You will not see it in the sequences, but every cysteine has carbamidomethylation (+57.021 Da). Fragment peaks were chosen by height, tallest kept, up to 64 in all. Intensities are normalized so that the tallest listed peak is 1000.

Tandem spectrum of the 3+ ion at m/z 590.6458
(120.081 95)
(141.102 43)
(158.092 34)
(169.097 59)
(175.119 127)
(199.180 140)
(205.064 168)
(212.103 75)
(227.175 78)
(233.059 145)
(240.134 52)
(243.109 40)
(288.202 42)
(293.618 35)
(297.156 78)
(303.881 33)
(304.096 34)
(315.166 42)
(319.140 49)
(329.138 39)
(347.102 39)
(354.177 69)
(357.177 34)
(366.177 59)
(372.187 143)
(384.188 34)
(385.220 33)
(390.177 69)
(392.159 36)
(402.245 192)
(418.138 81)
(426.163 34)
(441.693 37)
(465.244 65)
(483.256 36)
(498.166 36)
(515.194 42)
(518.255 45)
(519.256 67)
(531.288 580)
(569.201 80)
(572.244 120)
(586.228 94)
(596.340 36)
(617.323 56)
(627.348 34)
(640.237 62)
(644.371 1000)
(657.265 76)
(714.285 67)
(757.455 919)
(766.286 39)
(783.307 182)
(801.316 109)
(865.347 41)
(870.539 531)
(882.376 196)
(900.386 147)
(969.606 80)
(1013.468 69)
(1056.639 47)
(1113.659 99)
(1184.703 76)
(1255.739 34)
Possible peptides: unidentified

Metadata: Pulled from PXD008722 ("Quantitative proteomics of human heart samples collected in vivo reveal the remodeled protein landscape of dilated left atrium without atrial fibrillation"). organism=Homo sapiens. Tissue homogenized, TCA precipitated, reduced/alkylated, Lys-C/trypsin in-solution digest, C18 SepPak desalting, high-pH reversed-phase prefractionation into 12 fractions; nano-LC C18 1 h gradient, Q Exactive HF, positive ESI, data-dependent Top12 HCD. Sample details: material: right atrium biopsy; clinical group: mitral valve regurgitation; fraction: 10. Protein cleavage by trypsin. Frag. method: HCD.